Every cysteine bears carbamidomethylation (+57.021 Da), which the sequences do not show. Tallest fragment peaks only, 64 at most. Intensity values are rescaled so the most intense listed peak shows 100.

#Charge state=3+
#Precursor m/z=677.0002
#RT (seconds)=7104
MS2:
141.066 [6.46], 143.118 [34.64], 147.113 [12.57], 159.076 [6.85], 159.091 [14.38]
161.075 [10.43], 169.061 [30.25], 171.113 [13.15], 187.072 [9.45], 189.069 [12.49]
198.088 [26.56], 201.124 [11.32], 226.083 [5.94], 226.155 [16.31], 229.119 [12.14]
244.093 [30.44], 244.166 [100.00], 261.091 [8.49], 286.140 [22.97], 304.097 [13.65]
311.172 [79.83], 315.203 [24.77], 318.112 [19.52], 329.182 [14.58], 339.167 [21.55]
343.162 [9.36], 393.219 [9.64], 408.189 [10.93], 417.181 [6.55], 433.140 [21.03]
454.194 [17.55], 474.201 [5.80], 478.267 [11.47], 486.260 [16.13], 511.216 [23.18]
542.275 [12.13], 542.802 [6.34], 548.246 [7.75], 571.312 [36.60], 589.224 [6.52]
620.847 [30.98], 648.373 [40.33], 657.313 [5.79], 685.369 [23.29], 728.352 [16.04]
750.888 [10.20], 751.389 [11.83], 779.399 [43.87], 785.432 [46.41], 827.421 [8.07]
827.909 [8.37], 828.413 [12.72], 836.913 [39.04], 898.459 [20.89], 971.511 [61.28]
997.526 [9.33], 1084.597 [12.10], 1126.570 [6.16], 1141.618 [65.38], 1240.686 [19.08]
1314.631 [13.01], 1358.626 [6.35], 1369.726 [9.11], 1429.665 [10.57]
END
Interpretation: EGGLDGMEVGIWHGLYAPK (confident, 99%)
Modifications: none; Intensity explained: 79%; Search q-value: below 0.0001; Observed mass: 2027.979 Da; Stretches of unproven order: E1-G2, G14-L15
Annotated peaks:
int GL-CO: 143.12
y1: 147.11
a2: 159.08
W immonium: 159.09
int GM-CO: 161.08
b2-H2O: 169.06
int GL: 171.11
b2: 187.07
int GM: 189.07
int LD-CO: 201.12
b3-H2O: 226.08
y2-H2O: 226.16
int LD: 229.12
b3: 244.09
y2: 244.17
int ME: 261.09
int GLD: 286.14
int DGM: 304.10
y3: 315.20
int GME: 318.11
b4-H2O: 339.17
int GGLD: 343.16
y7 2+: 393.22
int LDGM: 417.18
int DGME: 433.14
b5-H2O: 454.19
y4: 478.27
y8 2+: 486.26
b6-H2O: 511.22
y9 2+: 542.80
y10 2+: 571.31
y11 2+: 620.85
y6: 648.37
y12 2+: 685.37
y13 2+: 750.89
y13 2+ isotope: 751.39
y14 2+: 779.40
y7: 785.43
y15-H2O 2+: 827.91
y15-H2O 2+ isotope: 828.41
y15 2+: 836.91
y8: 971.51
y9: 1084.60
y10: 1141.62
y11: 1240.69
y12: 1369.73

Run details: The digestion used trypsin. Acquired on Q Exactive.